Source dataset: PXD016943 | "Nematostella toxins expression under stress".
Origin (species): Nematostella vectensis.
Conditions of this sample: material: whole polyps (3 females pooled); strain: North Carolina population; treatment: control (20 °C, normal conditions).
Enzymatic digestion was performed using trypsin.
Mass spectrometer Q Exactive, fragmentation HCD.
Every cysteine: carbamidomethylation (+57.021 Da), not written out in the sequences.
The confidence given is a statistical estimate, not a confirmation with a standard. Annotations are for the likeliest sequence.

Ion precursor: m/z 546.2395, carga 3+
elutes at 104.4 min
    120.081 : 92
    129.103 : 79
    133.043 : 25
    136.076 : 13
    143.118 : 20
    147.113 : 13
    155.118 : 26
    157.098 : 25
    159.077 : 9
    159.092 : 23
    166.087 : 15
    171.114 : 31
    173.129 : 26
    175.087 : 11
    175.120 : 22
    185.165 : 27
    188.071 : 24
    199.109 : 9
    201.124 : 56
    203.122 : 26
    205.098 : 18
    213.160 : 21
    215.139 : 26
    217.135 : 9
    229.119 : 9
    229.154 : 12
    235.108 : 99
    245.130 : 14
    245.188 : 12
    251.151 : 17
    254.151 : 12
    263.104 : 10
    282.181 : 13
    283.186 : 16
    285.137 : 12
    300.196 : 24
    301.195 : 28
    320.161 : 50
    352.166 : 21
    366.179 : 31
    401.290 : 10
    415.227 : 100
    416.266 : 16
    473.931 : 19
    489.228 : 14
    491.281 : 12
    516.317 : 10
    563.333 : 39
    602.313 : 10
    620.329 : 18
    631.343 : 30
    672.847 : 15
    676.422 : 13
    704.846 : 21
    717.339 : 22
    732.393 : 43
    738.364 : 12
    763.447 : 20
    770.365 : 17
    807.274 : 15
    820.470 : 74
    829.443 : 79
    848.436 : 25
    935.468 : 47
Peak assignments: 120.081 (F immonium); 133.043 (a1); 159.092 (W immonium); 205.098 (y1); 352.166 (y2); 489.228 (y3); 602.313 (y4); 717.339 (y5); 807.274 (b7)
Interpretation: CGDKCEGLDLHFW
ID confidence: probable
Modified residues: only the fixed ones
Mass error: +9.6 ppm
Explained intensity: 14%
Species: Nematostella vectensis
Termini: one end was not made by the enzyme